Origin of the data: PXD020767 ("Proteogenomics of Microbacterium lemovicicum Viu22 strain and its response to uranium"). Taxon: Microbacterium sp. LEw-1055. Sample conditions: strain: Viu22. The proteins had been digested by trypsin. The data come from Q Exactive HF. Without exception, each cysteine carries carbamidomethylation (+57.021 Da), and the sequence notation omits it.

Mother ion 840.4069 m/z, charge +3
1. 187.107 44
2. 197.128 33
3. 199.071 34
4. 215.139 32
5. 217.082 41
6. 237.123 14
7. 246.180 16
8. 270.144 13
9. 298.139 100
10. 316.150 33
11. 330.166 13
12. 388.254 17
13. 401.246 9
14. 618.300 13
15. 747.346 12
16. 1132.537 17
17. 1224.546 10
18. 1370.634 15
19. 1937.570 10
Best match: VSEITYGNWVTHASQVEDDAAVK (very likely, 90%)
Molecular formula: C110H167N29O39
Precursor error: +0.5 ppm
Matched intensity: 88%
Bond coverage: 8 of 22
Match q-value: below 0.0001
Observed mass: 2518.199 Da
Fragment assignments: b2 = 187.107, IT-H2O internal = 197.128, SE-H2O internal = 199.071, IT internal = 215.139, SE internal = 217.082, y2 = 246.180, b3-H2O = 298.139, b3 = 316.150, SEI internal = 330.166, y4 = 388.254, y6 = 618.300, y7 = 747.346, y11 = 1132.537, y13 = 1370.634